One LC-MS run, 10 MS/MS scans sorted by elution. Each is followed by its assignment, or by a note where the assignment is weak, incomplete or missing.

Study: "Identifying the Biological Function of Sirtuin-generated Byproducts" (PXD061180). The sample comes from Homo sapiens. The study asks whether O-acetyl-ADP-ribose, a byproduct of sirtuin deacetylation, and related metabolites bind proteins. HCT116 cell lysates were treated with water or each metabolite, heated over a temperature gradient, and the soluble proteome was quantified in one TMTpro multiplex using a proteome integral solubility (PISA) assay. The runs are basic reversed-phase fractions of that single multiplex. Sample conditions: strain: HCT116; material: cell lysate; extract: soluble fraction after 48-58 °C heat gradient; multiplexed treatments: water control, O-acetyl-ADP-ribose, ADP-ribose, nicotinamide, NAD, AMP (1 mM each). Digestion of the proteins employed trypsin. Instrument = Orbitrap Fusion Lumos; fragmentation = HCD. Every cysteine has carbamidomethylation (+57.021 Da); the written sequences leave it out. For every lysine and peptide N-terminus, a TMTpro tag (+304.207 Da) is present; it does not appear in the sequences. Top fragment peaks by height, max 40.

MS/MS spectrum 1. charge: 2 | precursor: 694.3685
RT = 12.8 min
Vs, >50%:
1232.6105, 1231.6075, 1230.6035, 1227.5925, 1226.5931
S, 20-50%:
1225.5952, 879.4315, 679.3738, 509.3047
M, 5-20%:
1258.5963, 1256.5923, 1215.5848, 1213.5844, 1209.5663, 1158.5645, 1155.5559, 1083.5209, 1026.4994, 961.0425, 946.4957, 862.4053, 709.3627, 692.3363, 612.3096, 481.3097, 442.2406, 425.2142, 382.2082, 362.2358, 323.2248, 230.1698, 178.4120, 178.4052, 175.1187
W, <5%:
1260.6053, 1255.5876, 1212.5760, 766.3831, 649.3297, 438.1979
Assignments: 175.1187 [y(1)]; 362.2358 [b(1)]; 425.2142 [y(4)-NH3]; 438.1979 [internal P(+15.99)GPP(+15.99)G]; 442.2406 [y(4)]; 481.3097 [a(2)]; 509.3047 [b(2)]; 612.3096 [y(6)]; 679.3738 [b(4)]; 692.3363 [y(7)-NH3]; 709.3627 [y(7)]; 766.3831 [y(8)]; 862.4053 [y(9)-NH3]; 879.4315 [y(9)]; 946.4957 [b(7)]; 1026.4994 [y(10)]
Possible identities:
  GFP(+15.99)GPP(+15.99)GPP(+15.99)GR, leaning, 70%

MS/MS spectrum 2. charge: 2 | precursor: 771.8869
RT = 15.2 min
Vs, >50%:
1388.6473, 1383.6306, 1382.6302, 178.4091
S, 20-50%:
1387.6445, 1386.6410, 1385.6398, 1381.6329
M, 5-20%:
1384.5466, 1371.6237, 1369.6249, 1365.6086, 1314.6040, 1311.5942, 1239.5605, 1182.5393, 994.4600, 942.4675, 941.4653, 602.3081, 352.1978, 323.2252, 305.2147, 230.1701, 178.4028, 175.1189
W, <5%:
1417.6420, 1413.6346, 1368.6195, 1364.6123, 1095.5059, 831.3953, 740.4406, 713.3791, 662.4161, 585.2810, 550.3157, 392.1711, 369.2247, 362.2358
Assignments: 175.1189 [y(1)]; 305.2147 [intact tag]; 362.2358 [b(1)]; 392.1711 [y(3)]; 550.3157 [b(3)]; 585.2810 [y(5)-NH3]; 602.3081 [y(5)]; 713.3791 [b(4)]; 941.4653 [b(7)]
Possible identities:
  GSTYGGNPLGCR, fairly confident, 85%
Elemental formula: C58[13C]7H104N18[15N]2O21S; Cleavages seen: 6 of 11; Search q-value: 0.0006; Source protein: Ornithine aminotransferase, mitochondrial (OAT, P04181); Residues: 320-331; Species: Homo sapiens

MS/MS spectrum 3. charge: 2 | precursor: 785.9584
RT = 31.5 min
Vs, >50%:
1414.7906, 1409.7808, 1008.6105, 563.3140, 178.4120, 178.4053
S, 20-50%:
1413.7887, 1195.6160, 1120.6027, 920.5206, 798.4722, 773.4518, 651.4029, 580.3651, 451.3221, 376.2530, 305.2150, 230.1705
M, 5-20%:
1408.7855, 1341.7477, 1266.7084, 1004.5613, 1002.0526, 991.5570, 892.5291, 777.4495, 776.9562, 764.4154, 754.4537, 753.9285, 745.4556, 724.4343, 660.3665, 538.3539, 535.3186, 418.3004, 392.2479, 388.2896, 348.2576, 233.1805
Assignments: 305.2150 [intact tag]; 392.2479 [b(1)]; 451.3221 [y(1)]; 535.3186 [a(3)]; 563.3140 [b(3)]; 580.3651 [y(2)]; 651.4029 [y(3)]; 660.3665 [b(4)]; 745.4556 [a(5)]; 773.4518 [b(5)]; 776.9562 [parent-H2O(2+)]; 777.4495 [parent-NH3(2+)]; 798.4722 [y(4)]; 892.5291 [a(6)]; 920.5206 [b(6)]; 991.5570 [b(7)]; 1008.6105 [y(6)]; 1120.6027 [b(8)]
Possible identities:
  SGNPIFAEK, confident, 99%
Elemental formula: C59[13C]14H117N13[15N]4O20; Cleavages seen: 7 of 8; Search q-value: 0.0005; Source protein: Mannosyl-oligosaccharide 1,2-alpha-mannosidase IA (MAN1A1, P33908); Residues: 364-372; Species: Homo sapiens

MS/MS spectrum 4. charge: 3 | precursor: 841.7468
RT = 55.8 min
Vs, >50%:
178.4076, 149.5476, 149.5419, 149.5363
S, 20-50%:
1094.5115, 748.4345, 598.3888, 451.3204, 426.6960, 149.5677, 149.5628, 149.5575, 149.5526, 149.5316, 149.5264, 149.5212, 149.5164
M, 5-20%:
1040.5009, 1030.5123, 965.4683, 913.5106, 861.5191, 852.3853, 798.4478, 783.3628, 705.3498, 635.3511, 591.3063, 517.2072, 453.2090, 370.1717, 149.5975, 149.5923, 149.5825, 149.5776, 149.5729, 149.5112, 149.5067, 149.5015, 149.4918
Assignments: 635.3511 [b(3)]; 748.4345 [b(4)]; 783.3628 [y(7)]; 861.5191 [b(5)]; 965.4683 [y(9)-H2O]; 1040.5009 [y(10)]
Possible identities:
  GCLLIAEM(+15.99)SSTGSLATGDYTR, tentative, 55%

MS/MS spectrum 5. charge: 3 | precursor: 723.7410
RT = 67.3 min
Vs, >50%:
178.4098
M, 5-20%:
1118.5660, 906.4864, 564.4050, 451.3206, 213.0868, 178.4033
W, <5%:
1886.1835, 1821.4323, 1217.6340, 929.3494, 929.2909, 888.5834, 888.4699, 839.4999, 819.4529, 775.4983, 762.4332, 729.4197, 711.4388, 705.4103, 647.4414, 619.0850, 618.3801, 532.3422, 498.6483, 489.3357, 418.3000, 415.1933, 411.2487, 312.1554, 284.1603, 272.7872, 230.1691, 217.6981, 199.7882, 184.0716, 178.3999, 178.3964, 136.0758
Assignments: 312.1554 [internal PDV]; 418.3000 [b(1)]; 451.3206 [y(1)]; 489.3357 [b(2)]; 564.4050 [y(2)]; 618.3801 [b(3)]; 647.4414 [y(3)-CH4SO]; 705.4103 [b(4)]; 711.4388 [y(3)]; 762.4332 [b(5)]; 775.4983 [y(4)-CH4SO]; 819.4529 [b(6)]; 839.4999 [y(4)]; 888.4699 [b(7)-H2O]; 888.5834 [y(5)-CH4SO]; 906.4864 [b(7)]; 1118.5660 [b(9)]; 1217.6340 [b(10)]
Possible identities:
  LAESGGSPDVLQM(+15.99)LK, confident, 99%
Elemental formula: C82[13C]14H163N19[15N]4O30S; Cleavages seen: 13 of 14; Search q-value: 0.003; Source protein: Tumor necrosis factor receptor type 1-associated DEATH domain protein (TRADD, Q15628); Residues: 49-63; Species: Homo sapiens

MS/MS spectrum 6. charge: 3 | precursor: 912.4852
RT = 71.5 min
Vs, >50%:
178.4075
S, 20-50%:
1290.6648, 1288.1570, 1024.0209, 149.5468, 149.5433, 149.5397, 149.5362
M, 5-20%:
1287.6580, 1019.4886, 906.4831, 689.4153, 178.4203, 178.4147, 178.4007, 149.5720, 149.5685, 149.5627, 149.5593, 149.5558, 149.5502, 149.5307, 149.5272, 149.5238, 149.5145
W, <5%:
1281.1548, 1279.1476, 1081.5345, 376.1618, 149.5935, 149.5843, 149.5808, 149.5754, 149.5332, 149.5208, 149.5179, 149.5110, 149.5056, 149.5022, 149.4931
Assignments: 376.1618 [y(2)-NH3]; 689.4153 [b(4)]; 906.4831 [parent-H2O(3+)]; 1019.4886 [y(8)]; 1024.0209 [y(18)(2+)]; 1081.5345 [y(19)(2+)]
Possible identities:
  GVLDLSYGPGPSLRPQNVTSW(+31.99)R, tentative, 40%

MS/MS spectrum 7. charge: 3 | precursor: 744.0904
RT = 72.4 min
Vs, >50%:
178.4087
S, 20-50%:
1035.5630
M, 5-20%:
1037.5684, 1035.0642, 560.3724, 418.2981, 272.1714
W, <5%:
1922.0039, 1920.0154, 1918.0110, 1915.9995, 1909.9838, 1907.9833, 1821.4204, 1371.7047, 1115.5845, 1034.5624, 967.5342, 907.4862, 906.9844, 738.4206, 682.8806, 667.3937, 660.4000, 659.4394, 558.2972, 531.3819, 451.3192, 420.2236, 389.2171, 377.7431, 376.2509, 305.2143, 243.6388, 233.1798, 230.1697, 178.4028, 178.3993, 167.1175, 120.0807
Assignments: 305.2143 [intact tag]; 418.2981 [b(1)]; 451.3192 [y(1)]; 531.3819 [b(2)]; 558.2972 [y(7)(2+)]; 659.4394 [b(3)]; 667.3937 [y(3)]; 738.4206 [parent-NH3(3+)]; 906.9844 [y(14)(2+)]; 907.4862 [y(14)(2+)+i]; 1115.5845 [y(7)]; 1371.7047 [y(10)]
Possible identities:
  LLQSIGQAPESISEK and a sodium ion in place of a proton (+21.982 Da), position not fixed by the fragments, tentative, 40%

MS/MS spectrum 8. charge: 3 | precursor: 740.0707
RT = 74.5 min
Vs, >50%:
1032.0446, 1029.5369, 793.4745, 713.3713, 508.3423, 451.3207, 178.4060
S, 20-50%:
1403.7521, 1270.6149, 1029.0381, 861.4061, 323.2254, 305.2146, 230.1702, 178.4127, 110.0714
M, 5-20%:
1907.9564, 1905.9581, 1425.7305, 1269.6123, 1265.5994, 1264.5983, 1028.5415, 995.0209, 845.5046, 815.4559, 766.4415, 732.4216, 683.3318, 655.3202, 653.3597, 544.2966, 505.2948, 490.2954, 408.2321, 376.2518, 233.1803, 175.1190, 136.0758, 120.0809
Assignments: 305.2146 [intact tag]; 376.2518 [b(1)]; 451.3207 [y(1)]; 505.2948 [b(2)]; 732.4216 [b(4)]; 793.4745 [y(5)]; 845.5046 [b(5)]; 1425.7305 [b(10)]
Possible identities:
  AEINILLCGDPGTSK with a sodium ion in place of a proton (+21.982 Da) (unlocalised), tentative, 40%

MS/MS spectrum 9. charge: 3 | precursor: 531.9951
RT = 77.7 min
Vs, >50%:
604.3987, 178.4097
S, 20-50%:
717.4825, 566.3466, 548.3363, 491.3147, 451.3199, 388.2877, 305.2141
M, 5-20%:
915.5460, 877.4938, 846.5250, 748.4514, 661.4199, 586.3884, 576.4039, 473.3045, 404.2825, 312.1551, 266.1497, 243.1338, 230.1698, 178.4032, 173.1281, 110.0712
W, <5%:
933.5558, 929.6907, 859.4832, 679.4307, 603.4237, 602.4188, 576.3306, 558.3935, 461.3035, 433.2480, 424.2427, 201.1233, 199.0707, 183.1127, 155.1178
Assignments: 173.1281 [internal SI-CO]; 183.1127 [internal SI-H2O]; 201.1233 [internal SI]; 243.1338 [internal LE]; 305.2141 [intact tag]; 404.2825 [b(1)]; 451.3199 [y(1)]; 473.3045 [b(2)-H2O]; 491.3147 [b(2)]; 548.3363 [y(2)]; 576.4039 [a(3)]; 586.3884 [b(3)-H2O]; 604.3987 [b(3)]; 661.4199 [y(3)]; 717.4825 [b(4)]; 748.4514 [y(4)]; 846.5250 [b(5)]; 859.4832 [y(5)-H2O]; 877.4938 [y(5)]; 915.5460 [b(6)-H2O]; 933.5558 [b(6)]
Possible identities:
  VSILESLD(-18.01)K, tentative, 55%
  VSILES(-18.01)LDK, doubtful, 30%
The peaks do not settle the modification site.
Source protein: cAMP-dependent protein kinase type I-alpha regulatory subunit (PRKAR1A, P10644); Residues: 253-261; Species: Homo sapiens

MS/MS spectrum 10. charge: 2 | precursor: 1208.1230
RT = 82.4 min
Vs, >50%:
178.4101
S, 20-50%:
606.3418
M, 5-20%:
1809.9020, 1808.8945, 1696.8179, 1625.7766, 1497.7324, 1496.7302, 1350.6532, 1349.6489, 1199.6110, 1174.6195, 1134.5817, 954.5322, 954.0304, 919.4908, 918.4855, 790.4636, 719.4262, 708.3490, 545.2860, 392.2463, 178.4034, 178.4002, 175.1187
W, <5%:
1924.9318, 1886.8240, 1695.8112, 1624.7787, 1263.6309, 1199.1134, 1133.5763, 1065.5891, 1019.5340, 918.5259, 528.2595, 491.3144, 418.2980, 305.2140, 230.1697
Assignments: 175.1187 [y(1)]; 305.2140 [intact tag]; 392.2463 [b(1)]; 491.3144 [b(2)]; 528.2595 [y(4)-NH3]; 545.2860 [y(4)]; 606.3418 [b(3)]; 708.3490 [y(5)]; 719.4262 [b(4)]; 790.4636 [b(5)]; 918.4855 [y(7)]; 918.5259 [b(6)]; 919.4908 [y(7)+i]; 1019.5340 [y(8)]; 1065.5891 [b(7)]; 1133.5763 [y(9)]; 1134.5817 [y(9)+i]; 1199.1134 [parent-NH3(2+)]; 1199.6110 [parent-NH3(2+)+i]; 1349.6489 [y(11)]; 1350.6532 [y(11)+i]; 1624.7787 [y(13)]; 1625.7766 [y(13)+i]; 1695.8112 [y(14)]; 1696.8179 [y(14)+i]; 1808.8945 [y(15)]; 1809.9020 [y(15)+i]
Possible identities:
  SVDLAQFSENTPLYPICR at M+1, confident, 99%
Elemental formula: C101[13C]7H169N25[15N]2O33S; Cleavages seen: 13 of 17; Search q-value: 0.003; Source protein: Protein lin-37 homolog (LIN37, Q96GY3); Residues: 103-120; Species: Homo sapiens